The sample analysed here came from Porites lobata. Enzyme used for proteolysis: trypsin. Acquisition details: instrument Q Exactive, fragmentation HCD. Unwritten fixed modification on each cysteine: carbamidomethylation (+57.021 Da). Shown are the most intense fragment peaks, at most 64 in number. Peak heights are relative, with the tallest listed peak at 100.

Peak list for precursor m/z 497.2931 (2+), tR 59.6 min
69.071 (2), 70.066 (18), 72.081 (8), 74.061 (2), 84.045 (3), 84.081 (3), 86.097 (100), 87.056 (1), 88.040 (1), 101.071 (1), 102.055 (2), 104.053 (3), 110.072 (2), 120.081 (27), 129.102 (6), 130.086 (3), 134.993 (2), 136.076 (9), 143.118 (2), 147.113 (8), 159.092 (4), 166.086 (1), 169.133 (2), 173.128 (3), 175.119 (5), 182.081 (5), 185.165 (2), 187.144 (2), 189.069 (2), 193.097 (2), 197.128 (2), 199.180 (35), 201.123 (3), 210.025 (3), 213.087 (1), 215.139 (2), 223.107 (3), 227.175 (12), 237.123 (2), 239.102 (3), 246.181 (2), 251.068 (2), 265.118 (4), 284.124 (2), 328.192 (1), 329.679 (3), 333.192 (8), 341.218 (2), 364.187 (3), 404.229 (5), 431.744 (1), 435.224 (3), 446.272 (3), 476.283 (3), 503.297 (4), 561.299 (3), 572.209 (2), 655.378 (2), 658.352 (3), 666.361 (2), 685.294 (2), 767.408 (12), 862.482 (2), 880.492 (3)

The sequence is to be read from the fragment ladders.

Precursor at m/z 497.2931 and 2+, hence neutral mass 992.572 Da.

Here is the y series, read from the C-terminus and starting from water plus a proton (19.018):
y1 147.113: +128.095 = K
y2 333.192: +186.079 = W
y3 404.229: +71.037 = A
y4 503.297: +99.068 = V
y5 666.361: +163.064 = Y
y6 767.408: +101.047 = T
y7 880.492: +113.084 = L/I
Last y -> MH+ (whole peptide): 113.09 = L/I

ILTYVAWK is the matched peptide, and its calculated mass is 992.570 Da. The mass differences alone cannot distinguish L from I.

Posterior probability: 0.99
Fragment matches: [(72.081, "Imm-V"), (74.061, "Imm-T"), (84.081, "Imm-K-NH3"), (86.097, "Imm-L/I"), (129.102, "y1-H2O+"), (130.086, "y1-NH3+"), (136.076, "Imm-Y"), (147.113, "y1+"), (159.092, "Imm-W"), (187.144, "internal LT-CO"), (197.128, "internal LT-H2O"), (199.180, "a2+"), (215.139, "internal LT"), (227.175, "b2+"), (237.123, "internal TY-CO"), (265.118, "internal TY"), (333.192, "y2+"), (364.187, "internal TYV"), (404.229, "y3+"), (431.744, "y7-H2O++"), (435.224, "internal TYVA"), (503.297, "y4+"), (666.361, "y5+"), (767.408, "y6+"), (862.482, "y7-H2O+"), (880.492, "y7+")]